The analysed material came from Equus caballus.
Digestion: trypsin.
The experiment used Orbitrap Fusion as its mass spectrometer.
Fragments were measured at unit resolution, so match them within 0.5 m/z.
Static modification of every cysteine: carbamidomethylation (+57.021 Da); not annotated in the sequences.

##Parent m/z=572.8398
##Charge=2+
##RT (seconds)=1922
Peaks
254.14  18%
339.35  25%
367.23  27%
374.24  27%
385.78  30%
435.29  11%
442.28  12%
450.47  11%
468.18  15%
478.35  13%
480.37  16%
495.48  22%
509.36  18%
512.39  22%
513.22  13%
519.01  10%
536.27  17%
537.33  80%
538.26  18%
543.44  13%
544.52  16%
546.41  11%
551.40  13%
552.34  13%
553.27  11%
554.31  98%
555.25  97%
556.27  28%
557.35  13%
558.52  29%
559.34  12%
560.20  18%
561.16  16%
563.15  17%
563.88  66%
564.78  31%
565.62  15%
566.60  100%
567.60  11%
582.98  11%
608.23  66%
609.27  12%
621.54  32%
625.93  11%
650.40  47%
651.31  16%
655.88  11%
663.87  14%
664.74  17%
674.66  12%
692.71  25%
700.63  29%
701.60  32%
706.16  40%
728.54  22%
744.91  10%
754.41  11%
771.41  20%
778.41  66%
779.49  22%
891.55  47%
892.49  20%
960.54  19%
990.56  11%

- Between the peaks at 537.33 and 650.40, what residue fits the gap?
  It works out to 113.07, which fits leucine or isoleucine (L/I) (residue mass 113.08).

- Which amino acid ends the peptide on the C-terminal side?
  Lysine (K).

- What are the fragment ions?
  {"y3 +NLK": 374.24, "y4 +Y": 537.33, "y5 +L": 650.40, "y6 +Q": 778.41, "y7 +L": 891.55, "y8 +V": 990.56, "y9²⁺ +P": 544.52, "b3 +GPV": 254.14, "b4 +L": 367.23, "b6 +QL": 608.23, "b7 +Y": 771.41, "b7-NH3": 754.41, "prec-H2O²⁺": 563.88, "y4 iso1": 538.26, "b6 iso1": 609.27, "y5 iso1": 651.31, "y6 iso1": 779.49, "y7 iso1": 892.49}

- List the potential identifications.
  GPVLQLYNLK, probability 99%

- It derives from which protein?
  Cell surface glycoprotein MUC18 (MCAM, F6QTC2), residues 389 to 398.

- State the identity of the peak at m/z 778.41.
  You are looking at y6 at m/z 778.41, which corresponds to the last 6 residues (QLYNLK), charge 1+.